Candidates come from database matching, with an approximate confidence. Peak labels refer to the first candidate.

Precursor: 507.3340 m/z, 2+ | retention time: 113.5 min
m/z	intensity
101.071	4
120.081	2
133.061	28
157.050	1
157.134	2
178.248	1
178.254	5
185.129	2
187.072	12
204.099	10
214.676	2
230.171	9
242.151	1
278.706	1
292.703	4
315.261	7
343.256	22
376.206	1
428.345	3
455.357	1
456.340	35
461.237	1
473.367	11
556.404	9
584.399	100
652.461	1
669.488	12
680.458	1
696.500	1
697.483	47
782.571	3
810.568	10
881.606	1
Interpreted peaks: 133.061 = y1 +N, 204.099 = y2 +A, 343.256 = b1 +(+229.16)-L, 456.340 = b2 +I, 584.399 = b3 +Q, 697.483 = b4 +I, 810.568 = b5 +L, 881.606 = b6 +A, 187.072 = y2-17, 680.458 = b4-17, 315.261 = a1, 428.345 = a2, 556.404 = a3, 669.488 = a4, 782.571 = a5, 157.134 = int LA-28, 185.129 = int LA, 242.151 = int IQ, 101.071 = Q immonium, 230.171 = tag ion
Match: (+229.16)-LIQILAN
P(correct): 99%
Close rivals: none
Elemental formula: C44[13C]4H85N10[15N]O12
Calculated mass: 1012.6484 Da
Mass error: +5.0 ppm
Backbone bonds with an ion: 6 of 6
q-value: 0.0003
Neutral mass: 1012.653 Da

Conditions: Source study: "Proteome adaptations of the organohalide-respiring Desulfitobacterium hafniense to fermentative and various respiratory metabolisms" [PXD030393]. Organism: Desulfitobacterium hafniense DCB-2. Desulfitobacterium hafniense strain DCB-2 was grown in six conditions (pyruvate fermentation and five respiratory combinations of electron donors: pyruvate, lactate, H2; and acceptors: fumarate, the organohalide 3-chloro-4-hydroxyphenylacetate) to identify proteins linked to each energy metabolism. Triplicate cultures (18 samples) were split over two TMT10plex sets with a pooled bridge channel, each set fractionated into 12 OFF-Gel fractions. Experimental condition: strain: DCB-2; material: cells; extract: OFF-Gel peptide fraction; fraction: 04. Proteolysis: trypsin. Acquisition: HCD on Orbitrap Fusion Lumos.